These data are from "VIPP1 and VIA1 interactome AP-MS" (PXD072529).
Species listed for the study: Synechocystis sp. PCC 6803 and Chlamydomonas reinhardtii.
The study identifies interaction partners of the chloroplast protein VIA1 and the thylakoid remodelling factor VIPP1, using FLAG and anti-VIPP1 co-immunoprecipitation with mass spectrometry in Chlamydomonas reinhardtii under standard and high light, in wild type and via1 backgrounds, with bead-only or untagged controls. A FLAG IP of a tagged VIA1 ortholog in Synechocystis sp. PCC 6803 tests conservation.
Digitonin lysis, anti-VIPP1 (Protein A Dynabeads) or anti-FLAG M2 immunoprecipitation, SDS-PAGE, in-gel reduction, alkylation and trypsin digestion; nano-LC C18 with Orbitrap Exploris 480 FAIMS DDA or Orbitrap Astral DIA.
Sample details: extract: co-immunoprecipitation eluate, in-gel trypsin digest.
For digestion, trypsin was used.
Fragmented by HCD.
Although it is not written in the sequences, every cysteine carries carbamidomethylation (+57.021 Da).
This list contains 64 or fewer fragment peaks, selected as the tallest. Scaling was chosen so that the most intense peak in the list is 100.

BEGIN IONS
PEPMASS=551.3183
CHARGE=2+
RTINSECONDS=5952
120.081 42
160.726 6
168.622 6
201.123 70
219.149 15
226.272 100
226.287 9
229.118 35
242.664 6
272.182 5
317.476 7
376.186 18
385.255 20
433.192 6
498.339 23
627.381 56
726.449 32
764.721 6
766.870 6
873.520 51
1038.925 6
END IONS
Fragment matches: {"immonium F": 120.081, "a2": 201.123, "b2": 229.118, "b3": 376.186, "y3": 385.255, "y4": 498.339, "y5": 627.381, "y6": 726.449, "y7": 873.520}
Best match: DIFVELPIR
Probability correct: 0.99
Mods: none; Calculated monoisotopic mass: 1100.6230 Da; Matched intensity: 66%; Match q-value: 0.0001; Observed mass: 1100.622 Da; Residues the ladder does not order: D1-I2, P7-R9